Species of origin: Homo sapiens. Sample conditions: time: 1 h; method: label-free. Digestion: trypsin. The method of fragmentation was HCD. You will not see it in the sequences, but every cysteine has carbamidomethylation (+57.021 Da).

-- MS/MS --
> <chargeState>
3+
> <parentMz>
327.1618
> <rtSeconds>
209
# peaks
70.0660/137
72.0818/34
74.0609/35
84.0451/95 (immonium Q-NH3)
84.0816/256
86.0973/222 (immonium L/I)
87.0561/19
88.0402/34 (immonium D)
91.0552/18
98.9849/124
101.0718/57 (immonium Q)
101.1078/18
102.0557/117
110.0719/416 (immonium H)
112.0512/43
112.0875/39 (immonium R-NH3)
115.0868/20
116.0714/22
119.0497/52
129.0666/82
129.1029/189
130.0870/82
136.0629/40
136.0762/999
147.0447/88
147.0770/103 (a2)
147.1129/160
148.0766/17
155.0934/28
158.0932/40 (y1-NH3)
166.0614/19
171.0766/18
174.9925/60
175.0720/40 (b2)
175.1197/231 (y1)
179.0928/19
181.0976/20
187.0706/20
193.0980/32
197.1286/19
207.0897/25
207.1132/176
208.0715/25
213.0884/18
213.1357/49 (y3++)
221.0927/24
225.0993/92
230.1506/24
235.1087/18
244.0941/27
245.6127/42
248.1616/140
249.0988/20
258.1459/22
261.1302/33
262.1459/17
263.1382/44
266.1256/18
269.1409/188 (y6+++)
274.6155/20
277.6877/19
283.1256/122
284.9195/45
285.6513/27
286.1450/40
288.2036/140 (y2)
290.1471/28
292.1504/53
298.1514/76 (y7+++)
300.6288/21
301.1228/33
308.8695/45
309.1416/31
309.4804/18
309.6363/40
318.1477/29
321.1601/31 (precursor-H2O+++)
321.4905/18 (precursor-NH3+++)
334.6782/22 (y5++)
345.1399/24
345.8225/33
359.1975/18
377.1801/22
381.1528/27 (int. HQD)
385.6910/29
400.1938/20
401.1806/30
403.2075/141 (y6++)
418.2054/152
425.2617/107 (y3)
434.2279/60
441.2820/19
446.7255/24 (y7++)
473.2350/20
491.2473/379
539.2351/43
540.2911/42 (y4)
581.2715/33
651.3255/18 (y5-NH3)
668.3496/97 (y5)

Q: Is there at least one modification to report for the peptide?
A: Nope.

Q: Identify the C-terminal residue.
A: Residue: arginine (R).

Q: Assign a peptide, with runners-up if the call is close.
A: SSHQDHLR (confidence 99%)